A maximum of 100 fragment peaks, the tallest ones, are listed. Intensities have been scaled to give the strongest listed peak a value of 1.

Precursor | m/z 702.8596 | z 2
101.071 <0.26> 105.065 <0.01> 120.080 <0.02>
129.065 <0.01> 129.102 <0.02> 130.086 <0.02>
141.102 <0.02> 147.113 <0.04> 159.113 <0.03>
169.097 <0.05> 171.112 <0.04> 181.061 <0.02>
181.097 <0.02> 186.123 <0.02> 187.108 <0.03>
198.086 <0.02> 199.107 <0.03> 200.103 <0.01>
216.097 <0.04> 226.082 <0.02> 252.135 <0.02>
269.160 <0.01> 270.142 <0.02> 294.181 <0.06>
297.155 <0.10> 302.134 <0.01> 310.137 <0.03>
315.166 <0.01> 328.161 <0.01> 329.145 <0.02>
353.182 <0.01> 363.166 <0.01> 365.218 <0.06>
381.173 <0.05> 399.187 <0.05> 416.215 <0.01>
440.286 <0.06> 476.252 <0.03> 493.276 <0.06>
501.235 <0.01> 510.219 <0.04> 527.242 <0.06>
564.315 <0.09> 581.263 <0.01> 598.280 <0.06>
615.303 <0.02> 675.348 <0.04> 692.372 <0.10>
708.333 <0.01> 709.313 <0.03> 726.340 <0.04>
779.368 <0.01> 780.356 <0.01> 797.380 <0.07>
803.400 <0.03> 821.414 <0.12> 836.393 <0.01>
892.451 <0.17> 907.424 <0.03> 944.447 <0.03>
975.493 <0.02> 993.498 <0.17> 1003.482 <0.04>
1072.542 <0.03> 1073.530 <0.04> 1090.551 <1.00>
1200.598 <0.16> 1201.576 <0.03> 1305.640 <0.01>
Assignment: VSQPTAEQAQAFK (almost certain, 99%)
Mods: none; Error: +0.1 ppm; Bonds covered: 12 of 12; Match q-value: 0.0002
Peak annotations: 101.07 Q immonium | 120.08 F immonium | 129.10 y1-H2O | 130.09 y1-NH3 | 147.11 y1 | 159.11 a2 | 169.10 b2-H2O | 171.11 internal PT-CO | 181.10 internal PT-H2O | 187.11 b2 | 198.09 internal SQ-H2O | 199.11 internal PT | 200.10 internal QA | 216.10 internal SQ | 294.18 y2 | 297.16 b3-H2O | 302.13 internal TAE | 315.17 b3 | 328.16 internal QAQ | 329.15 internal AEQ | 365.22 y3 | 399.19 internal PTAE | 476.25 y4-NH3 | 493.28 y4 | 527.24 internal PTAEQ | 564.32 y5 | 598.28 internal PTAEQA | 675.35 y6-NH3 | 692.37 y6 | 803.40 y7-H2O | 821.41 y7 | 892.45 y8 | 975.49 y9-H2O | 993.50 y9 | 1072.54 y10-H2O | 1073.53 y10-NH3 | 1090.55 y10 | 1200.60 y11-H2O | 1201.58 y11-NH3 | 1305.64 y12

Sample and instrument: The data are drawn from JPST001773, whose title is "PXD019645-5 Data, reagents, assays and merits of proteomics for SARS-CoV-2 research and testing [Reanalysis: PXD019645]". Enzyme used for proteolysis: trypsin. Which instrument? Orbitrap Fusion Lumos.